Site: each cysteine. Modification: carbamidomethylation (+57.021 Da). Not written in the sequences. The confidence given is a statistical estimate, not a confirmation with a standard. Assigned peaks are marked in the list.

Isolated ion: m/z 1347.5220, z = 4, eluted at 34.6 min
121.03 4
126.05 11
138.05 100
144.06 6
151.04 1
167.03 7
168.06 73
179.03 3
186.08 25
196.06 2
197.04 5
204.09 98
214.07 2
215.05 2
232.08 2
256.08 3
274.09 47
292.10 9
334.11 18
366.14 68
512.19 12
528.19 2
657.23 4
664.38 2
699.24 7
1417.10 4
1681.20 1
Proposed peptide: not identified

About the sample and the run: Organism of origin: Equus caballus. 50 µg of each product digested by modified FASP (3K MWCO filter, DTT reduction, iodoacetamide alkylation) with trypsin or GluC for 16 h, C18 ZipTip desalting; LC-MS/MS on Q Exactive. The sample: material: pregnant mare serum gonadotropin product; product: company B. Proteolytic enzyme: trypsin. The experiment used Q Exactive as its mass spectrometer.